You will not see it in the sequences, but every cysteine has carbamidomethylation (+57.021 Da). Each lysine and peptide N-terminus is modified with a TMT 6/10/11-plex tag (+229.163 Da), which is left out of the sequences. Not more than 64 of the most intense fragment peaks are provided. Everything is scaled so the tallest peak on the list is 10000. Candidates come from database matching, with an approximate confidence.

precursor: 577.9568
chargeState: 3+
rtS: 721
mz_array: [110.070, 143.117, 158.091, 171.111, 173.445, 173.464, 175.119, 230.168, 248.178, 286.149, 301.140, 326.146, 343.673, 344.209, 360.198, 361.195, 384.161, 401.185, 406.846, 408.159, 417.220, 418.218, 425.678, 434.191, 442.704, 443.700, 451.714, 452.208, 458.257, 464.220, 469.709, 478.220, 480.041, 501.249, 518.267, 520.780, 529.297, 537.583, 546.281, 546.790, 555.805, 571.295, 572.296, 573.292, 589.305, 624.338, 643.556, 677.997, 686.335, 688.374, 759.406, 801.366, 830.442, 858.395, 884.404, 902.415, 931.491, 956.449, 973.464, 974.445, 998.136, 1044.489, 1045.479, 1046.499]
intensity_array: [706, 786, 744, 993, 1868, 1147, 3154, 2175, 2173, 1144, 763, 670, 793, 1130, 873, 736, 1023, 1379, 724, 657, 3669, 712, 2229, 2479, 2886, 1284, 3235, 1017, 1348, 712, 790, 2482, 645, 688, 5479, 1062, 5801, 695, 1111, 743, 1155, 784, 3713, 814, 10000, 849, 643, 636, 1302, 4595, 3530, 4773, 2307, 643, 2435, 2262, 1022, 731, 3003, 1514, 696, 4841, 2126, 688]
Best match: NNNNDTAAVATGGGAR
Posterior probability: 99%
Lower-ranked matches: -
Mods: only the fixed ones; Error: -0.8 ppm; Explained intensity: 57%
Peak identities: 589.305 (y7), 518.267 (y6), 1044.489 (b8), 801.366 (b5), 688.374 (y8), 572.296 (b3), 417.220 (y5), 759.406 (y9), 175.119 (y1), 973.464 (b7), 884.404 (b6-18), 830.442 (y10), 902.415 (b6), 230.168 (intact tag), 458.257 (b2), 686.335 (b4), 286.149 (y3-17), 344.209 (b1), 931.491 (y11), 171.111 (int AV), 360.198 (y4), 143.117 (int AV-28), 571.295 (y7-18), 158.091 (y1-17), 501.249 (y6-17)

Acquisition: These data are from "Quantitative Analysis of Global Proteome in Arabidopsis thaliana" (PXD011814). The sample comes from Arabidopsis thaliana. Protein digestion was performed with trypsin. Spectra were recorded on Q Exactive using HCD fragmentation.